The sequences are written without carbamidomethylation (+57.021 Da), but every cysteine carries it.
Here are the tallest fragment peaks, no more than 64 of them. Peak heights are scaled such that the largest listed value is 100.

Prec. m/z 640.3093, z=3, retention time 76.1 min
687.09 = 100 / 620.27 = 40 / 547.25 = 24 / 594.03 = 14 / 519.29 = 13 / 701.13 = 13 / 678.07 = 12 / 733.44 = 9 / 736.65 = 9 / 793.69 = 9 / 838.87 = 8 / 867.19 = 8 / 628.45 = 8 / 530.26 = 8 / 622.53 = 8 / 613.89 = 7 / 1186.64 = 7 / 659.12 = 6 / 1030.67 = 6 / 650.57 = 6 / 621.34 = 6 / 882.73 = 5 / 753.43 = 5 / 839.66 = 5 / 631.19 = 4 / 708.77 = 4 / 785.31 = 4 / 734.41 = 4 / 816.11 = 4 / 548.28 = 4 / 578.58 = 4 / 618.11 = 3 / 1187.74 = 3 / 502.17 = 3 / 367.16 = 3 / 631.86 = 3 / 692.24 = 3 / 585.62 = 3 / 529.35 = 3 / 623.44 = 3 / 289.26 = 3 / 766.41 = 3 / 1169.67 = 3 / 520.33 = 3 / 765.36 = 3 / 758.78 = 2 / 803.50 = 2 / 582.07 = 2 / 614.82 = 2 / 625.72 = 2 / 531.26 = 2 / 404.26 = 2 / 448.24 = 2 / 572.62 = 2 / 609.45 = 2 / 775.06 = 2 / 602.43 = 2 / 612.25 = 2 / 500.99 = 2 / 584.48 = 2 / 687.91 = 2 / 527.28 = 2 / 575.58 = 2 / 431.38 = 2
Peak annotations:
ion	m/z
y2	289.26
y3	404.26
y4	519.29
y5	620.27
y6	733.44
y10++	582.07
y12++	687.09
y13++	736.65
y14++	793.69
y15++	867.19
b4	448.24
b5	547.25
b11	1186.64
b11++	594.03
b12++	650.57
b13++	701.13
b15++	816.11
y12-H2O++	678.07
b5-NH3	530.26
b5-NH3 iso1	531.26
b5 iso1	548.28
y5 iso1	621.34
y6 iso1	734.41
b11 iso1	1187.74
ID: ADFNVPLKDGEITN[Deamidated]DNR
P(correct): 0.95
Next best: none
Molecular formula: C81H127N23O31 | Intensity explained: 69% | Cleavages seen: 10 of 16 | Residues whose order the peaks leave open: A1-D2, P6-L7, K8-E11, N16-R17

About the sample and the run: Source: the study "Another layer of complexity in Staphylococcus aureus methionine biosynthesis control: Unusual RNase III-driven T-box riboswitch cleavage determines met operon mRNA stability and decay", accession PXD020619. This one is from Staphylococcus aureus subsp. aureus str. Newman. Recorded for this sample: strain: Newman; material: cells; medium: chemically defined medium without methionine; treatment: methionine addition after methionine deprivation; dose: 10 mM methionine; time: 240 min after methionine addition; method: Orbitrap Elite, label-free. For digestion, trypsin was used. Note that fragmentation was by CID. Expect fragment mass errors of up to 0.5 m/z.